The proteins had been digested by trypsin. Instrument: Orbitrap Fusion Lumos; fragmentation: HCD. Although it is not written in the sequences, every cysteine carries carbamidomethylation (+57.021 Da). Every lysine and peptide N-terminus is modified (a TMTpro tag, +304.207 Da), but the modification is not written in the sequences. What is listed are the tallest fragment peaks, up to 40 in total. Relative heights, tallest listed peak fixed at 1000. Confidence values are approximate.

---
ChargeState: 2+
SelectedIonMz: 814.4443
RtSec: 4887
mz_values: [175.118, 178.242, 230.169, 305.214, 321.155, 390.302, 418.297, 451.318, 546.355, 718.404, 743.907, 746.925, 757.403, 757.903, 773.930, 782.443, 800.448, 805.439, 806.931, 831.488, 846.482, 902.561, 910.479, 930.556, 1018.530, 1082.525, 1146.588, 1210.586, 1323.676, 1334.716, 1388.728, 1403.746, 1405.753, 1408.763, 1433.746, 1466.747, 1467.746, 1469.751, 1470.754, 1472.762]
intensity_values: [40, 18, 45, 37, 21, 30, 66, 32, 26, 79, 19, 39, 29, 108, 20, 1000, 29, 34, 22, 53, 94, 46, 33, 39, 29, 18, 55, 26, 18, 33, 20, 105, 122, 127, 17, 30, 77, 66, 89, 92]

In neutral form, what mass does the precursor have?
1626.874 Da, which is the difference m/z − 1.00728 multiplied by 2.

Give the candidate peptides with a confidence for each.
LQGDLVM(+15.99)NVYR (0.99)

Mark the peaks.
y1 175.118
tag ion 305.214
y2-NH3 321.155
a1 390.302
b1 418.297
b2 546.355
b4 718.404
precursor-CH4SO^2 782.443
precursor-H2O^2 805.439
b5 831.488
y7-CH4SO 846.482
a6 902.561
y7 910.479
b6 930.556
y9-CH4SO 1018.530
y9 1082.525
y10-CH4SO 1146.588
y10 1210.586

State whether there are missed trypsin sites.
No, none.

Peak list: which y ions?
y1, y7, y9 and y10.

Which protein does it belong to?
Fatty acid synthase (FASN, P49327), residues 1497 to 1507.

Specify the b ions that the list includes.
b1, b2, b4, b5 and b6.